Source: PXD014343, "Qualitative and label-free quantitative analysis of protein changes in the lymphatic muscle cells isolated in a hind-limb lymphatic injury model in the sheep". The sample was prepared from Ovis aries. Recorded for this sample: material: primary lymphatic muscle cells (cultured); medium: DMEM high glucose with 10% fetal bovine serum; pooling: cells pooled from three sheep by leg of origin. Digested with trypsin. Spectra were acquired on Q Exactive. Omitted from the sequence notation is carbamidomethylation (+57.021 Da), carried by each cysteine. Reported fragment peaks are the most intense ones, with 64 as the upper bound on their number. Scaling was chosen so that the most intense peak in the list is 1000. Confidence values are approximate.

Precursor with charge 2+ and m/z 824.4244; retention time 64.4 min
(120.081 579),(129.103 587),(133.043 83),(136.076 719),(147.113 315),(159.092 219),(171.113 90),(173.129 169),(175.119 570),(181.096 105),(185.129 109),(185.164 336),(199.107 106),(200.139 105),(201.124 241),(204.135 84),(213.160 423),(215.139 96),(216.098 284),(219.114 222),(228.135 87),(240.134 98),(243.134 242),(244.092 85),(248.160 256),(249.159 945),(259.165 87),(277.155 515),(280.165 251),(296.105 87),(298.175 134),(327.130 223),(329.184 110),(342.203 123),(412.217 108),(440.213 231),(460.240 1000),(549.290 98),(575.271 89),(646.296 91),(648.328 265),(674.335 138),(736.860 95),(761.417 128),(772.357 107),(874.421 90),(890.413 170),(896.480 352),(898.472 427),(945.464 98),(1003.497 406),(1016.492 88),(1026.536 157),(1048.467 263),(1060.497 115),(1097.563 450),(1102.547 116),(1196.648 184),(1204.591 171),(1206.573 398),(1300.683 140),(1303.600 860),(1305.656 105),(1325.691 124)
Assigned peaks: y1 147.113 | y2 248.160 | y4 460.240 | y5 575.271 | y6 674.335 | y8 890.413 | y9 1003.497 | y10 1102.547 | y12 1300.683 | b2 277.155 | y1-H2O 129.103 | a2 249.159 | internal PTV-H2O 280.165 | internal PTV 298.175 | Y immonium 136.076
Best match: YIAPTVLTDVDPDTK - 0.99
Share of listed intensity explained: 37%; Backbone bonds with an ion: 10 of 14; Precursor neutral mass: 1646.834 Da; Stretches of unproven order: Y1-I2, P4-T5, T8-D9, P12-D13